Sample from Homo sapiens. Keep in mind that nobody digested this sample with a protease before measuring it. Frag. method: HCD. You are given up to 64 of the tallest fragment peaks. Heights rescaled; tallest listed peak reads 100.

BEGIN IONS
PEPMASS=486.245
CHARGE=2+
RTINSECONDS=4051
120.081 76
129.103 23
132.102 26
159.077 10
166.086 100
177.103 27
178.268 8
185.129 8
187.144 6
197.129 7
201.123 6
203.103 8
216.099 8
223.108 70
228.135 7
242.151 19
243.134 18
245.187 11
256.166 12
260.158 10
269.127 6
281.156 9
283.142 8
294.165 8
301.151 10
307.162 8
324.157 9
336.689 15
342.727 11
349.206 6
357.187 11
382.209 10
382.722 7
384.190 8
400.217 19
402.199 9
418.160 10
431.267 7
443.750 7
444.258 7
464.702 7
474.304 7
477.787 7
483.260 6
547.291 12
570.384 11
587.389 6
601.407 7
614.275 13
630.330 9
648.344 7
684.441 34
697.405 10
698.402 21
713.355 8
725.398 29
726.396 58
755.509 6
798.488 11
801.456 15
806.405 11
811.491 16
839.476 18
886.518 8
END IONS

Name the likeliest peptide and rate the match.
DGKVFTTGF [near certain, 99%]

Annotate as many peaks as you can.
m/z 166.086: y(1)
m/z 120.081: imm(F)
m/z 223.108: y(2)
m/z 400.217: b(4)
m/z 547.291: b(5)
m/z 806.405: b(8)
m/z 301.151: b(3)
m/z 382.209: b(4)-H2O
m/z 630.330: b(6)-H2O
m/z 324.157: y(3)
m/z 283.142: b(3)-H2O
m/z 648.344: b(6)

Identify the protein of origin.
Coronin-1B (CORO1B, Q9BR76), residues 231 to 239.